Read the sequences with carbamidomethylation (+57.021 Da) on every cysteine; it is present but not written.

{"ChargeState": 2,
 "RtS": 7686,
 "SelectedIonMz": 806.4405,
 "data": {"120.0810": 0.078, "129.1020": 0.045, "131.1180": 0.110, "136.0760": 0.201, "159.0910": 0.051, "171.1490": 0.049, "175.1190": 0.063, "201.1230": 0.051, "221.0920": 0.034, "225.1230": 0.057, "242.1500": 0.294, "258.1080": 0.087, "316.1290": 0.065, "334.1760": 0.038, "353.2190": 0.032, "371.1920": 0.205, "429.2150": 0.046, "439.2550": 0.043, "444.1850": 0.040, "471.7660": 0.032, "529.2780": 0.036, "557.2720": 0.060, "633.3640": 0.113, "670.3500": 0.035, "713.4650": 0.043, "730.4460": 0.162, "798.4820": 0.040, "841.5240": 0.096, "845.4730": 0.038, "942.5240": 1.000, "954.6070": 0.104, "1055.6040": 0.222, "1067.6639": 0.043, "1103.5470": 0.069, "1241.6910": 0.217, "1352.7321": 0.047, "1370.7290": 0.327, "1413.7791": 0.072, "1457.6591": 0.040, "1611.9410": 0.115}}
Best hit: LQEWLPDLLETVR
ID confidence: 0.99
Mods: none
Monoisotopic mass: 1610.8668 Da
Mass error: -0.2 ppm
Explained intensity: 71%
Bond coverage: 7 of 12
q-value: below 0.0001
From protein: Conserved oligomeric Golgi complex subunit 2 (Cog2, A6KJ08)
Location: 515-527
Taxon: Rattus norvegicus
Residues whose order the peaks leave open: L1-Q2, L8-V12
What each peak is: 159.0910 = immonium W, 175.1190 = y1, 201.1230 = int(TV), 225.1230 = b2-NH3, 242.1500 = b2, 258.1080 = int(QE), 316.1290 = int(EW), 371.1920 = b3, 429.2150 = int(EWL), 439.2550 = int(LPDL), 444.1850 = int(QEW), 471.7660 = y8²⁺, 529.2780 = a4, 557.2720 = b4, 670.3500 = b5, 730.4460 = y6, 845.4730 = y7, 942.5240 = y8, 1055.6040 = y9, 1241.6910 = y10, 1352.7321 = y11-H2O, 1370.7290 = y11

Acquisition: Species sampled: Rattus norvegicus. Enzyme used for proteolysis: trypsin. Data were collected on Q Exactive.